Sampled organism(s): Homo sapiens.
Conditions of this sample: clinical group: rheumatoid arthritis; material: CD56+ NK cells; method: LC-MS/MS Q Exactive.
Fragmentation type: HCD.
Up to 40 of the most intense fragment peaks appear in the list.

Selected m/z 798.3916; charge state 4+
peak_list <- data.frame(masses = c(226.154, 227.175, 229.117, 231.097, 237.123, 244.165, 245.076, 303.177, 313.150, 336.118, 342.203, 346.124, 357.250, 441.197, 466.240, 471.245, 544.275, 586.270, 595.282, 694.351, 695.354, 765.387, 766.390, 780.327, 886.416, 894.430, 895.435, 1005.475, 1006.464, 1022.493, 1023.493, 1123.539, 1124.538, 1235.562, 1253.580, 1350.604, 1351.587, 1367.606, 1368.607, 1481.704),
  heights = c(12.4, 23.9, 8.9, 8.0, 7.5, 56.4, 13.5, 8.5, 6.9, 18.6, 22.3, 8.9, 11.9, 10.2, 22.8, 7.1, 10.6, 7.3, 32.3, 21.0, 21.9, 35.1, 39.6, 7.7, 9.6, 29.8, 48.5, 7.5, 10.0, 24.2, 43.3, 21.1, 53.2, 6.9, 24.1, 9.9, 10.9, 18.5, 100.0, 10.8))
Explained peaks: 303.177 (y(2)), 466.240 (y(3)), 595.282 (y(4)), 694.351 (y(5)), 765.387 (y(6)), 894.430 (y(7)), 1022.493 (y(8)), 1123.539 (y(9)), 1367.606 (y(11)), 1235.562 (y(10)-17), 342.203 (ILD internal), 346.124 (DET internal), 471.245 (IEEV internal)
Potential peptides:
- KMHQVMSIEEVERILDETQEAVEYQR	fairly confident, 90%
Modified residues: none | Mass error: -1.9 ppm | Matched intensity: 30% | From protein: Charged multivesicular body protein 6 (CHMP6, Q96FZ7) | Observed mass: 3189.537 Da | Order taken from the database: K1-L15, D16-E17, Q25-R26